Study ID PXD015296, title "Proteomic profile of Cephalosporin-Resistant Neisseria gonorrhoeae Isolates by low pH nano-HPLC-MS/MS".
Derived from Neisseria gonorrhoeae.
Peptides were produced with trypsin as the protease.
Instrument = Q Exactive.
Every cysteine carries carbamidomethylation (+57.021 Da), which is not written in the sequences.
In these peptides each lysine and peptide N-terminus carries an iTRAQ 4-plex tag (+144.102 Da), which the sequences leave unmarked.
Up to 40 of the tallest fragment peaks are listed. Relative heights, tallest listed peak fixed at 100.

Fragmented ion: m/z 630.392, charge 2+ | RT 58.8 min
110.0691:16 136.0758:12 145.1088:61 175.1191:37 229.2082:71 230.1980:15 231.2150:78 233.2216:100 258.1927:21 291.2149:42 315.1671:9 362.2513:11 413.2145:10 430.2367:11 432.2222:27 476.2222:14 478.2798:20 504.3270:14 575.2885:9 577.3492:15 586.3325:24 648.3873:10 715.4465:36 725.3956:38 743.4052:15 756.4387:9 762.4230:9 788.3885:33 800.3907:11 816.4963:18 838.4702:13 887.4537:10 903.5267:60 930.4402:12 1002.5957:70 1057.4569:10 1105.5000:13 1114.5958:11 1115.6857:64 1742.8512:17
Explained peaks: y1 +R (175.1191); y7 (715.4465); y8 +T (816.4963); y9 +S (903.5267); y10 +V (1002.5957); b1 +I (258.1927); b7-H2O (756.4387); a1 (230.1980); intact tag (145.1088)
Ranking:
  IVSTASAVVLR [very strong, 99%]
Monoisotopic mass: 1258.7731 Da
Matched intensity: 30%
Backbone bonds with an ion: 5 of 10
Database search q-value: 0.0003
Measured neutral mass: 1258.769 Da
Order not shown by the fragments: A5-L10